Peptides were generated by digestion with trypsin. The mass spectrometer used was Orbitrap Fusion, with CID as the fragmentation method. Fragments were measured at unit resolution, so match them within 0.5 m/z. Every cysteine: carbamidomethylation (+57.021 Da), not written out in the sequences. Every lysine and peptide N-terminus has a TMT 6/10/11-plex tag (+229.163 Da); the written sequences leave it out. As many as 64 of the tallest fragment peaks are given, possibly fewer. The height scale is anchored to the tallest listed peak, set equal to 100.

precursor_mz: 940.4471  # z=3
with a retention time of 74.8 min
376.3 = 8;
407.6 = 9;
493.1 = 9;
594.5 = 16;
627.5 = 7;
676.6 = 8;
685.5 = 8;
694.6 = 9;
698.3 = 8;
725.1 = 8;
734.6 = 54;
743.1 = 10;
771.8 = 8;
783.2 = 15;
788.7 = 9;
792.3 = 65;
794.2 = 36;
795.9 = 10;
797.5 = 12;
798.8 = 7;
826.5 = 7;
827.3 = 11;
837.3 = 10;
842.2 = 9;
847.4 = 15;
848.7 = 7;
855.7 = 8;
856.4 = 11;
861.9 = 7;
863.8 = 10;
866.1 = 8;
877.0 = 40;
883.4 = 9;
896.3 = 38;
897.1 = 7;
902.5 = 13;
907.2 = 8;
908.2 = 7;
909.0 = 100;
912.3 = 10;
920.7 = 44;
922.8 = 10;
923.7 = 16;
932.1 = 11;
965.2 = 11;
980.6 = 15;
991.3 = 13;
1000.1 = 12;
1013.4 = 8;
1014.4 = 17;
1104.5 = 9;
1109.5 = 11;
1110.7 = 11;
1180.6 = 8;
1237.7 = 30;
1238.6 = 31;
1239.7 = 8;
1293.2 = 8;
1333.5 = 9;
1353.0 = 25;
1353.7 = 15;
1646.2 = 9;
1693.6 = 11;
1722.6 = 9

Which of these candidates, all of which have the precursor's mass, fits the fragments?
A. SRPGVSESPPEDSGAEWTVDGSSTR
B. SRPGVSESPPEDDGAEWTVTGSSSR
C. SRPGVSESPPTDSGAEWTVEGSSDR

B, sequence SRPGVSESPPEDDGAEWTVTGSSSR. A count of matched b and y ions gives 10 for A, 20 for B and 8 for C.

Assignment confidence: almost certain, 99%
Matched peaks:
- y5, 493.1
- y6, 594.5
- y8, 794.2
- y9, 980.6
- y10, 1109.5
- y11, 1180.6
- y12, 1237.7
- y15 2+, 798.8
- y17 2+, 896.3
- b4, 627.5
- b6 2+, 407.6
- b13 2+, 792.3
- b15 2+, 856.4
- b16 2+, 920.7
- b17 2+, 1013.4
- b13-H2O 2+, 783.2
- y14 2+ or b12 2+, 734.6
- b11 or y13, 1353.0